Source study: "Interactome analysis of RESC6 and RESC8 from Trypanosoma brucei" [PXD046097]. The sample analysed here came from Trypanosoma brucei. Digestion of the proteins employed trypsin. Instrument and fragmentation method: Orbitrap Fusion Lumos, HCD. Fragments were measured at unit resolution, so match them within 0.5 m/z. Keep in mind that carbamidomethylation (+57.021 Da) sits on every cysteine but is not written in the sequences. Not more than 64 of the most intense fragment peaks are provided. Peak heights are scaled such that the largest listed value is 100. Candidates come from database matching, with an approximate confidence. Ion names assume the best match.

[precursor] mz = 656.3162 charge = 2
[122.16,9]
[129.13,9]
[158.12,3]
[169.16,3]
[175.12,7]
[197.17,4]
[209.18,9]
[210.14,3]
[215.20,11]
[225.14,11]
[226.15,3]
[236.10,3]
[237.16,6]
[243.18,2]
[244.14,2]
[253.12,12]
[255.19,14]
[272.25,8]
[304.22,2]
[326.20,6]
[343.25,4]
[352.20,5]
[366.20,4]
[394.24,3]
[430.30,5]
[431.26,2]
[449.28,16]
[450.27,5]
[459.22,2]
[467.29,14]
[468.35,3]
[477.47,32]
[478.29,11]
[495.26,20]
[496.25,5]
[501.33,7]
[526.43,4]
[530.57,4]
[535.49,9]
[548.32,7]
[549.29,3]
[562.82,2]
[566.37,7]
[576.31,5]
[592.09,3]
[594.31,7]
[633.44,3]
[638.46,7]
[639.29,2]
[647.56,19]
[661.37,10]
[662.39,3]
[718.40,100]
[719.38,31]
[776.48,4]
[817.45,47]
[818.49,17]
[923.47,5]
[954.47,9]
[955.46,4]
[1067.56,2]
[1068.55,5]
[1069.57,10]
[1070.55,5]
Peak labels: 158.12 -> y1-NH3, 175.12 -> y1, 215.20 -> a2, 225.14 -> b2-H2O, 243.18 -> b2, 255.19 -> y2-NH3, 272.25 -> y2, 343.25 -> y3, 430.30 -> y4, 467.29 -> a4, 495.26 -> b4, 496.25 -> b4 iso1, 501.33 -> y5, 535.49 -> y10++, 566.37 -> a5, 576.31 -> b5-H2O, 594.31 -> b5, 633.44 -> b6-H2O, 647.56 -> p-H2O++, 661.37 -> y6, 662.39 -> y6 iso1, 718.40 -> y7, 719.38 -> y7 iso1, 817.45 -> y8, 818.49 -> y8 iso1, 954.47 -> y9, 955.46 -> y9 iso1, 1069.57 -> y10, 1070.55 -> y10 iso1
Peptide call: ELDHVGCASAPR
Chance of being right: 0.99
Alternatives: -
Molecular formula: C53H86N18O19S
Error: +10.8 ppm
Bond coverage: 10 of 11
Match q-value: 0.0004
Protein match: Uncharacterized protein (Tb10.70.1620, Q38B62)
Location: 67-78
Protein's organism: Trypanosoma brucei
Measured neutral mass: 1310.618 Da